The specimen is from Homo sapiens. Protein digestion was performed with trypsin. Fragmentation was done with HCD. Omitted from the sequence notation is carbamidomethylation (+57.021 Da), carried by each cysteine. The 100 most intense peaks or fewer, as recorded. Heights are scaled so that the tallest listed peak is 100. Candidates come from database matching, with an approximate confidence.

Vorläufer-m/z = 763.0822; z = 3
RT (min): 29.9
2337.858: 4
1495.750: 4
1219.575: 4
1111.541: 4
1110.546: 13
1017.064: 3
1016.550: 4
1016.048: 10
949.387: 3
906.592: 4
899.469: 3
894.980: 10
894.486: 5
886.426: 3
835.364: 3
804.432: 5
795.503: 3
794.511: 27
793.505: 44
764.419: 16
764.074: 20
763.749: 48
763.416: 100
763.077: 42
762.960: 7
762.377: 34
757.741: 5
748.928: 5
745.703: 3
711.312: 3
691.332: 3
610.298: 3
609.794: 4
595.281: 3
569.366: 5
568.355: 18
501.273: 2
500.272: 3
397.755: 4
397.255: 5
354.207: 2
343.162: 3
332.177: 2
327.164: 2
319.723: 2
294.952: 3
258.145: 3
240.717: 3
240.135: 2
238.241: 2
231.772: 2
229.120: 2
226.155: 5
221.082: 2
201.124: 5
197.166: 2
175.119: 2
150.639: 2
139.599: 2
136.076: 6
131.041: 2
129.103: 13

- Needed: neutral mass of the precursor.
  Applying (m/z − 1.00728) × 3 yields 2286.225 Da.

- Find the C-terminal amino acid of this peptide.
  Residue: arginine (R).

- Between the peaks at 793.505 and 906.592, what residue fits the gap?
  The interval measures 113.087 and matches leucine or isoleucine (L/I), residue mass 113.084.

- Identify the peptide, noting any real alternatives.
  KELEYQANNQYIPKPKPAR (near certain)

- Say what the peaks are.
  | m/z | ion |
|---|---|
| 763.42 | precursor+++ iso1 |
| 763.75 | precursor+++ iso2 |
| 793.51 | y7+ |
| 763.08 | precursor+++ |
| 794.51 | y7+ iso1 |
| 568.36 | y5+ |
| 894.98 | y15++ iso1 |
| 136.08 | imm(Y) |
| 226.16 | int PK |
| 894.49 | y15++ |
| 804.43 | y14-NH3++ |
| 748.93 | y13++ |
| 397.26 | y7++ |
| 609.79 | b10++ |
| 397.76 | y7++ iso1 |
| 906.59 | y8+ |
| 500.27 | b4+ |
| 610.30 | b10++ iso1 |
| 691.33 | b11++ |
| 258.15 | b2+ |
| 175.12 | y1+ |
| 332.18 | b5++ |
| 354.21 | b3-NH3+ |
| 240.14 | b2-H2O+ |

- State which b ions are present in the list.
  b2, b4, b5, b10 and b11.

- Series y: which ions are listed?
  y1, y5, y7, y8, y13 and y15.